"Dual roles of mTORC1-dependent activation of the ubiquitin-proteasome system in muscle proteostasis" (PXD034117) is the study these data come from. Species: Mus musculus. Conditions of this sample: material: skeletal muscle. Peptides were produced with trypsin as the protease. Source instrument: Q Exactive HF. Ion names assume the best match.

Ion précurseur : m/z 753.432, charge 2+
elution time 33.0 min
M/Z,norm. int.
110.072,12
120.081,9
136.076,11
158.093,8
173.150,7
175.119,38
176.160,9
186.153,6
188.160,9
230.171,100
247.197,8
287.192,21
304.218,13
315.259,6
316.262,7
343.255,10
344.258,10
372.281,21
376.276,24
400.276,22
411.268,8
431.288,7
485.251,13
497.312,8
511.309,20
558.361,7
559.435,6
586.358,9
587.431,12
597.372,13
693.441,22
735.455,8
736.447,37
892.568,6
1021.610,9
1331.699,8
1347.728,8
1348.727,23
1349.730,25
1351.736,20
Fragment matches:
y1 +R: 175.119
y3 +FY: 485.251
b1 +[TMT6plex]-K[TMT6plex]: 587.431
b4 +AYA: 892.568
b5 +E: 1021.610
b5++: 511.309
y1-NH3: 158.093
a1: 559.435
F immonium: 120.081
Y immonium: 136.076
tag ion: 230.171
Plausible peptides:
1. [TMT6plex]-K[TMT6plex]AYAEFYR | 99%
Calculated monoisotopic mass: 1504.8444 Da
Explained intensity: 37%
Order taken from the database: A2-A4, F6-Y7